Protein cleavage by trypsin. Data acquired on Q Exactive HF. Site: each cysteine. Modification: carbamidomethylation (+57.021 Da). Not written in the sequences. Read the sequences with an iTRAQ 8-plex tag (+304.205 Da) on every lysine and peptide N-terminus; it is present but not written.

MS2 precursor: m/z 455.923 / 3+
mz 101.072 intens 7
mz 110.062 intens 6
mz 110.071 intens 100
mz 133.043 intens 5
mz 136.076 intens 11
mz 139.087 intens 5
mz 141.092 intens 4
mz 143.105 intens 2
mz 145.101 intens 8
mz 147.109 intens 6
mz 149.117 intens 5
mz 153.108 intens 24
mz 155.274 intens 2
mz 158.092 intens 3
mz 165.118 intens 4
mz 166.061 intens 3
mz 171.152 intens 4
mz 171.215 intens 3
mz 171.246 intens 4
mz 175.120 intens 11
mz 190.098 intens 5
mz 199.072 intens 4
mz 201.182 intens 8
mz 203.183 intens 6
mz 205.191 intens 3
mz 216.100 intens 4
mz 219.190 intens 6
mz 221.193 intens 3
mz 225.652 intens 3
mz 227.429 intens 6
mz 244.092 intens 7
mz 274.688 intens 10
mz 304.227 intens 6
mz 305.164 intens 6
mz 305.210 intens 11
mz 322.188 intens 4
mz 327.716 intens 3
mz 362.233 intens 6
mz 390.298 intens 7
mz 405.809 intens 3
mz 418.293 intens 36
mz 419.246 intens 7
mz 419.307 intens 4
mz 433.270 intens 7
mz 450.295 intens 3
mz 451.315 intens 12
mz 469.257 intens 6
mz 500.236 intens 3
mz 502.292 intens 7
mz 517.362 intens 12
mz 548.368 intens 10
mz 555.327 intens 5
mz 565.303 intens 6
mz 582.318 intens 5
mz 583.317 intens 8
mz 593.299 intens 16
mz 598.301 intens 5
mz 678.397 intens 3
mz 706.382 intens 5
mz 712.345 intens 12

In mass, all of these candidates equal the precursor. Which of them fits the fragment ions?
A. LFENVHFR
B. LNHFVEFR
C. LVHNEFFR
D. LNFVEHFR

The answer is C. Matching b and y ions: 3 for A, 3 for B, 8 for C and 3 for D.

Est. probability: 0.99
Assigned peaks: 110.071 = imm H, 158.092 = y1-NH3, 175.120 = y1, 216.100 = int. NE-CO, 244.092 = int. NE, 305.164 = y2-NH3, 322.188 = y2, 327.716 = b3(2+), 390.298 = a1, 418.293 = b1, 469.257 = y3, 517.362 = b2, 598.301 = y4, 712.345 = y5